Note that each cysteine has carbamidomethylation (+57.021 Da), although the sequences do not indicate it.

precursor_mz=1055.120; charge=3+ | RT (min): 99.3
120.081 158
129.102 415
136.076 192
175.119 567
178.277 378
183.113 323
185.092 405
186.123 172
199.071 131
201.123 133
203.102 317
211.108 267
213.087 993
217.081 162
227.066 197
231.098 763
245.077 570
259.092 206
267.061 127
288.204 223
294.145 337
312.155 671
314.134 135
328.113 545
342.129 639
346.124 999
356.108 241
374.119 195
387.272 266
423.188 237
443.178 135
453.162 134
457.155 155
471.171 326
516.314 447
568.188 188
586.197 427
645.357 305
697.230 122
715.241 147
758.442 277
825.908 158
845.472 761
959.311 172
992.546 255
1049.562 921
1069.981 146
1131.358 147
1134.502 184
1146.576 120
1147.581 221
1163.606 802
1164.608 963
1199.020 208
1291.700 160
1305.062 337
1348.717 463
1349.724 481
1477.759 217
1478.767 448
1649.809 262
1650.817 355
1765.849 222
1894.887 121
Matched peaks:
y1+ +R	175.119
y2+ +L	288.204
y3+ +V	387.272
y4+ +E	516.314
y5+ +E	645.357
y6+ +L	758.442
y7+ +S	845.472
y8+ +F	992.546
y9+ +G	1049.562
y10+ +N	1163.606
y11+ +K	1291.700
y12+ +G	1348.717
y13+ +E	1477.759
y15+ +GD	1649.809
b2+ +(-17.03)-QV	211.108
b3+ +T	312.155
y10-NH3+	1146.576
b3-H2O+	294.145
b4-H2O+	423.188
a2+	183.113
internal DPD	328.113
internal EDP	342.129
internal TED	346.124
internal DEE-H2O	356.108
internal DEE	374.119
internal TEDP	443.178
internal EDPD	457.155
internal PDEE	471.171
internal PDEED	586.197
internal PDEEDE	715.241
immonium F	120.081
y10+ iso1	1164.608
y12+ iso1	1349.724
y15+ iso1	1650.817
Peptide: (-17.03)-QVTEDPDEEDEEDGDEGKNGFSLEEVLR [99%]
PTMs: cyclisation to pyroglutamate on the N-terminus | Molecular formula: C130H195N33O59 | Intensity explained: 63% | Bond coverage: 16 of 27 | Source protein: CCAAT/enhancer-binding protein zeta (Cebpz, P53569) | Residues: 20-47 | Stretches of unproven order: Q1-V2, E4-D13, G14-D15

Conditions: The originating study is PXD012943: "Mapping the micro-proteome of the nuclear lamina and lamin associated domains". Species: Mus musculus. Proximity labelling (BioID with BioSITe peptide enrichment) in mouse fibroblasts maps proteins at the nuclear lamina and lamin-associated domains (LADs). Cells expressing BirA-m6A-tracer with DD-Dam-LMNB1 were grown with or without shield-1 ligand, and compared with LAP2β-BioID and BirA-m6A-tracer-only controls. Protease for the digest: trypsin. Instrument: LTQ Orbitrap; fragmentation: HCD.